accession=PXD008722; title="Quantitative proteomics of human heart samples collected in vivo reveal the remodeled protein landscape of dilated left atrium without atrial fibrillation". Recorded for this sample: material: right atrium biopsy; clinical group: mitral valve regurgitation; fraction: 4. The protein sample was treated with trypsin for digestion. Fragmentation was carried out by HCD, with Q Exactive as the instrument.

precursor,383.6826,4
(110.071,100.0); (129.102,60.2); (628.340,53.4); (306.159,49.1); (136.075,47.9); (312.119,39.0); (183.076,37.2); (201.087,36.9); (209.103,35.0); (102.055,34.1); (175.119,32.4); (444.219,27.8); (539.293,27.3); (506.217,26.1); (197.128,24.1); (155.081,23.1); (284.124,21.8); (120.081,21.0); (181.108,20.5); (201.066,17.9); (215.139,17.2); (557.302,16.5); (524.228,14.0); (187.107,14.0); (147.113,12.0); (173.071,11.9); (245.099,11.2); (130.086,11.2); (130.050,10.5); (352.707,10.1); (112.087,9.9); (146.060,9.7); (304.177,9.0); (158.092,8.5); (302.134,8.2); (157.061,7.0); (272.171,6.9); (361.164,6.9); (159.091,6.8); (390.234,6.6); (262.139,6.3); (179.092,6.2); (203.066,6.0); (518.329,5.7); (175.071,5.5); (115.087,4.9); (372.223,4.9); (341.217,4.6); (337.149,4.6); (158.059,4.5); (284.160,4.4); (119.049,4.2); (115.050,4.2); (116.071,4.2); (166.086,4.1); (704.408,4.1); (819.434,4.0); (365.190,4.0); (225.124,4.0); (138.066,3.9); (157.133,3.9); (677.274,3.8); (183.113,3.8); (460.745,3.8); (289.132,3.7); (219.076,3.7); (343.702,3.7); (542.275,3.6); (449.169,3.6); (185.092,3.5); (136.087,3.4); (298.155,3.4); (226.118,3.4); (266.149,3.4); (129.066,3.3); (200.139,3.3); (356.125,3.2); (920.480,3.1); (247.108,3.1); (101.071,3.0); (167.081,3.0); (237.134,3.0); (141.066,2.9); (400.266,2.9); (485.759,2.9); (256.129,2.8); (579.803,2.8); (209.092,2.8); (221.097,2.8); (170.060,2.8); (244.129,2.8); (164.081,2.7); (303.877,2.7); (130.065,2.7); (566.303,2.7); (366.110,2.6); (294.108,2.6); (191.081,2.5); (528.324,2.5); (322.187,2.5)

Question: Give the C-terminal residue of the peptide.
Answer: Lysine, symbol K.

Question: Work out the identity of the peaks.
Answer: y1-H2O+ = 129.102, y1-NH3+ = 130.086, imm Y = 136.075, y1+ = 147.113, imm W = 159.091, a2+ = 175.071, y3-NH3++ = 187.107, b2+ = 203.066, y2-H2O+ = 244.129, y2+ = 262.139, b3-H2O+ = 284.124, b3+ = 302.134, y5-H2O++ = 343.702, y5++ = 352.707, y3-H2O+ = 372.223, y3+ = 390.234, b4+ = 449.169, y7++ = 460.745, y4+ = 518.329, y8++ = 542.275, y5+ = 704.408, y6+ = 819.434, y7+ = 920.480

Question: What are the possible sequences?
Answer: SDVM[Oxidation]YTDWKKDK - confident

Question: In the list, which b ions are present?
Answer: b2, b3 and b4.

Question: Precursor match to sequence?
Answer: The calculated m/z is 383.6829, so the error is -0.7 ppm.